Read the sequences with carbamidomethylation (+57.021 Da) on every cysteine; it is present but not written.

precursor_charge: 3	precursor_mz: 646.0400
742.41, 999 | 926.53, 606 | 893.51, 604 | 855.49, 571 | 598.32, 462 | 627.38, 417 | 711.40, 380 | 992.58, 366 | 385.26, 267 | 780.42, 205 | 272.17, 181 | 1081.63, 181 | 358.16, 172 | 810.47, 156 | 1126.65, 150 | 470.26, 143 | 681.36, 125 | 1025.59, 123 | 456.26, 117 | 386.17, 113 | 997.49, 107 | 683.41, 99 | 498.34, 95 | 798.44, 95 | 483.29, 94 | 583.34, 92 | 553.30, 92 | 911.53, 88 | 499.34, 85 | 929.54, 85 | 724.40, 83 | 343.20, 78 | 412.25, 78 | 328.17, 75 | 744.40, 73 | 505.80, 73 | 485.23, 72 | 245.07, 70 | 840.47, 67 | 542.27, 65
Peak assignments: y2 (272.17) | y3 (385.26) | y4 (498.34) | y5 (627.38) | y6 (742.41) | y7 (855.49) | y8 (926.53) | y9 (1025.59) | y10 (1126.65) | y15++ (798.44) | b4 (412.25) | b5 (483.29) | b6 (598.32) | b7 (711.40) | b8 (810.47) | b9 (911.53) | b11 (1081.63) | y6-H2O (724.40) | b9-H2O (893.51) | b10-H2O (992.58) | a7 (683.41) | LDE internal (358.16) | QAAD internal (386.17)
Matches:
1) IVQAADIVTVALDELLPR (99%)
Chemical formula: C87H150N22O27
Monoisotopic mass: 1935.1041 Da
Precursor mass error: -3.0 ppm
Bond coverage: 14 of 17
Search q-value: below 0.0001
Protein: Dimethylallyltransferase/geranyltranstransferase (CCNA_02150, A0A0H3C9P5)
Protein positions: 8-25
Measured neutral mass: 1935.098 Da
Residues the ladder does not order: I1-Q3, P17-R18

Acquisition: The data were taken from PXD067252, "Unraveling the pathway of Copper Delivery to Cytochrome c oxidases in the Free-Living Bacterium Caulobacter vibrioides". Taxon: Caulobacter vibrioides NA1000. Digested with trypsin. The instrument was timsTOF Pro.